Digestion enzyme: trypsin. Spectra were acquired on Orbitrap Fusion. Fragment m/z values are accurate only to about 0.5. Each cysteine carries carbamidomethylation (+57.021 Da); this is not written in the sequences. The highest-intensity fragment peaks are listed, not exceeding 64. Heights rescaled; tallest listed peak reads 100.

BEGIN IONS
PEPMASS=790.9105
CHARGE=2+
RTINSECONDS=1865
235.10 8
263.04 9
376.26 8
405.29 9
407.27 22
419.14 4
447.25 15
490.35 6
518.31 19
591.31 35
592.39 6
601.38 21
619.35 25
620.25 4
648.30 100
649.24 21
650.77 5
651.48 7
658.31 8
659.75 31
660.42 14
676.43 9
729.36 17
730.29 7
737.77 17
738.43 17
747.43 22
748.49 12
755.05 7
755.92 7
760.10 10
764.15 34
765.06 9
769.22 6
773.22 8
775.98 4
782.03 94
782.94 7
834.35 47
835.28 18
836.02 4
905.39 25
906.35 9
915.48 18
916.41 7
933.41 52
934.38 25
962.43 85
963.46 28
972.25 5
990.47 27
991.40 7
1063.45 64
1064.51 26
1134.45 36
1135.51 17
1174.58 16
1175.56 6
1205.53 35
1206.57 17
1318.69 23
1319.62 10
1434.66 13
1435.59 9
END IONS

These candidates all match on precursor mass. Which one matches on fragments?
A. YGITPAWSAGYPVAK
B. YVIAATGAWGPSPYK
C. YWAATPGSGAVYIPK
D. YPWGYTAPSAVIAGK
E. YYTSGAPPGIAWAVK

Result: B, YVIAATGAWGPSPYK.

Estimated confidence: high
Marked peaks: a2 (235.10), b2 (263.04), b3 (376.26), y3 (407.27), a4 (419.14), b4 (447.25), a5 (490.35), b5 (518.31), y5 (591.31), y5 13C (592.39), b6-H2O (601.38), b6 (619.35), b6 13C (620.25), y6 (648.30), y6 13C (649.24), y13-H2O 2+ (650.77), b7-H2O (658.31), y13 2+ (659.75), b7 (676.43), b8-H2O (729.36), b8-H2O 13C (730.29), b8 (747.43), b8 13C (748.49), prec-H2O 2+ (782.03), y7 (834.35), y7 13C (835.28), y8 (905.39), y8 13C (906.35), b9-H2O (915.48), b9-H2O 13C (916.41), b9 (933.41), b9 13C (934.38), y9 (962.43), y9 13C (963.46), b10 (990.47), b10 13C (991.40), y10 (1063.45), y10 13C (1064.51), y11 (1134.45), y11 13C (1135.51), b12 (1174.58), b12 13C (1175.56), y12 (1205.53), y12 13C (1206.57), y13 (1318.69), y13 13C (1319.62), b14 (1434.66), b14 13C (1435.59)